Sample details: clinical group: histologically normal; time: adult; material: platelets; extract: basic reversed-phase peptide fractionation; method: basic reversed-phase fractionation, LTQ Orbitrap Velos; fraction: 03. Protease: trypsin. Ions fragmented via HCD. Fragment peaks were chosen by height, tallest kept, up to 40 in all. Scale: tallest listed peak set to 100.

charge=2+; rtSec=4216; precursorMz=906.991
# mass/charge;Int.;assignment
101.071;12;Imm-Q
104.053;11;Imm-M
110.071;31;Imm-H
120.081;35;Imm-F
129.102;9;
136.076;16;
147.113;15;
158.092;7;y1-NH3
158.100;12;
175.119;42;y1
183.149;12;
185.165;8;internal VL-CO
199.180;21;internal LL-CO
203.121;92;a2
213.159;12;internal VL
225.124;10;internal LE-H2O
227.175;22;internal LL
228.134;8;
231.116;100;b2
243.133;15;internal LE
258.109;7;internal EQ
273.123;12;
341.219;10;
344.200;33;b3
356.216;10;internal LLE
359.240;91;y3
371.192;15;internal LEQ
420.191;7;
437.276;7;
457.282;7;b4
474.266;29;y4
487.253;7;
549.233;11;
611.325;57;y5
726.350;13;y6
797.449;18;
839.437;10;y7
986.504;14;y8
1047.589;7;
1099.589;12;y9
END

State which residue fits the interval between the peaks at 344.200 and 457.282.
The distance between the peaks is 113.082, which fits the residue mass of leucine or isoleucine (L/I), 113.084.

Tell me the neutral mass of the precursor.
It is 1811.967 Da, since (m/z − 1.00728) × 2 gives that value.

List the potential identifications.
MVLLEQLFLDHN[Deamidated]ALR - 99%

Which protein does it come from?
Platelet glycoprotein V (GP5, P40197), residues 121 to 135.